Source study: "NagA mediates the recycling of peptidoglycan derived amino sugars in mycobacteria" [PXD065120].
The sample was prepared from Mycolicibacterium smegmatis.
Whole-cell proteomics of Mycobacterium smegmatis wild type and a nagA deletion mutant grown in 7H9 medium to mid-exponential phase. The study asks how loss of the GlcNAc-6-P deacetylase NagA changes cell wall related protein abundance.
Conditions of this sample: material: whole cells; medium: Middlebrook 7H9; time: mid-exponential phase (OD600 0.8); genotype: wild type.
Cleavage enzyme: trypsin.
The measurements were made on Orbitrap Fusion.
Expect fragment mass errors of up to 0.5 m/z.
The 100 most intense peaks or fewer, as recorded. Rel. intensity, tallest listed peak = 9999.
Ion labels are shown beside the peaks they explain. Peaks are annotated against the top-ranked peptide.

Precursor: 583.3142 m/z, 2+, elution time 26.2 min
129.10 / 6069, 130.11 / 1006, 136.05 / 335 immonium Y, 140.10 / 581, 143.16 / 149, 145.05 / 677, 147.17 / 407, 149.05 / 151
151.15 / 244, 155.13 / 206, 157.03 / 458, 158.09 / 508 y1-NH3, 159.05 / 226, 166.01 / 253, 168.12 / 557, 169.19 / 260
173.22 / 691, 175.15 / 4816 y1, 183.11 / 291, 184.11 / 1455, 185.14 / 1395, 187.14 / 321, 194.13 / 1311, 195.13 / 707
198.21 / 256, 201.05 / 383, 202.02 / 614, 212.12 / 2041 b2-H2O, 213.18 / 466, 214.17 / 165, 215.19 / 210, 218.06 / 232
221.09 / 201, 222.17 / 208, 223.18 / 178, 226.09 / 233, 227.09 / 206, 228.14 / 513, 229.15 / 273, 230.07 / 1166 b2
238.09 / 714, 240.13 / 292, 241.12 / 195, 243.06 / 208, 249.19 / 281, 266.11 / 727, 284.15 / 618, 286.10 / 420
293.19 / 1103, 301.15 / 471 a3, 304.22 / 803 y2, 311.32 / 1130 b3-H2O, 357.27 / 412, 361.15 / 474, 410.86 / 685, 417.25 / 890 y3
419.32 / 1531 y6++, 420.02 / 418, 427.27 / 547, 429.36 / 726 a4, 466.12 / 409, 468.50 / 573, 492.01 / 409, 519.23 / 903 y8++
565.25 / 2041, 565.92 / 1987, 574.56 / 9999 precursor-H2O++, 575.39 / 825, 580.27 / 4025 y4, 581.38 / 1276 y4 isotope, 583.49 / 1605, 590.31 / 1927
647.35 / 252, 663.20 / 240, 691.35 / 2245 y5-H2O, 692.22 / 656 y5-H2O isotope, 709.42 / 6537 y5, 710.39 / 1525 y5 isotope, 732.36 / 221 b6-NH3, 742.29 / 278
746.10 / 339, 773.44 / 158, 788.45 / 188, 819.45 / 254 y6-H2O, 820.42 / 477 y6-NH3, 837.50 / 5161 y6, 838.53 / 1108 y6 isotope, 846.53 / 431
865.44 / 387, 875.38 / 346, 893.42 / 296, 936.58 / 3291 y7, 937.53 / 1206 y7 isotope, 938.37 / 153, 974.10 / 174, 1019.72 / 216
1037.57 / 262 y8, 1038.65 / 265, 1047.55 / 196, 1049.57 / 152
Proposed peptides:
#1 QTVKEYIER 99%
Modifications: none; Formula: C51H84N14O17; Theoretical neutral mass: 1164.6139 Da; Error: -0.0 ppm; Explained intensity: 56%; Bond coverage: 8 of 8; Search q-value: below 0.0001; Protein's organism: Mycolicibacterium smegmatis